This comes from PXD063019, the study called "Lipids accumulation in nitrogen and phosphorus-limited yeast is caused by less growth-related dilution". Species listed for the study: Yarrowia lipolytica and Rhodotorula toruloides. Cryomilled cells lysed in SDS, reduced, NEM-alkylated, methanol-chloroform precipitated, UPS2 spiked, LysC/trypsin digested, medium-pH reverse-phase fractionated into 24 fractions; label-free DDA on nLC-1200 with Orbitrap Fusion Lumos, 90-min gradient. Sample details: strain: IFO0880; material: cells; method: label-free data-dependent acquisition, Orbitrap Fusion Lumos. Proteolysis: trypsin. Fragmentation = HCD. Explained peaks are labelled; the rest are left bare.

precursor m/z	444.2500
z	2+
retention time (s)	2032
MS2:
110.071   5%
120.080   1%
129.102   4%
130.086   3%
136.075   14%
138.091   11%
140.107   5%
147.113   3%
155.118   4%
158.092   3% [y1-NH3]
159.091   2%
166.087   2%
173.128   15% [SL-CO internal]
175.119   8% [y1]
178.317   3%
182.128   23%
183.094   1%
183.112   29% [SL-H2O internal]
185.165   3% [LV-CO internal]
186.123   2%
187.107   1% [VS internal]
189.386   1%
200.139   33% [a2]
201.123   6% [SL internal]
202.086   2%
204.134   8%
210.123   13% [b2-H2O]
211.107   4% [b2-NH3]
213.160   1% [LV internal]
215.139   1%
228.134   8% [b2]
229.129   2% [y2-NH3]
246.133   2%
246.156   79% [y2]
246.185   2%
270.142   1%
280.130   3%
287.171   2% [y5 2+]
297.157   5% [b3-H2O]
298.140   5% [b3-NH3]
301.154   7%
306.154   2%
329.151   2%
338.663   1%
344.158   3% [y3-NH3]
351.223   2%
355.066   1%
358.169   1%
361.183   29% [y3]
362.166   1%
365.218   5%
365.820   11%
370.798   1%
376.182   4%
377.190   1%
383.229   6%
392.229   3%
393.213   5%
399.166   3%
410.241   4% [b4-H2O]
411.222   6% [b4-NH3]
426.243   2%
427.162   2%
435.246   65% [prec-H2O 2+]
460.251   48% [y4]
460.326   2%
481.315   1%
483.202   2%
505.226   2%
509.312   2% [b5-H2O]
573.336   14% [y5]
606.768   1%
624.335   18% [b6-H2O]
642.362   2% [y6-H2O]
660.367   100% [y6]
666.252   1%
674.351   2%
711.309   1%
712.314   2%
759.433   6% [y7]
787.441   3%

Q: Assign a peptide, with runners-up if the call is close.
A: QVSLVDAR
Estimated probability: 99%
Not ruled out: none close

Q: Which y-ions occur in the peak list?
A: y1, y2, y3, y4, y5, y6 and y7.

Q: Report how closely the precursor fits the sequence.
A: That is an error of -2.0 ppm, since the calculated m/z is 444.2509.

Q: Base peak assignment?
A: For m/z 660.367, the assignment is y6: the last 6 residues (SLVDAR), charge 1+.

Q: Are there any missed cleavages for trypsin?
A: No.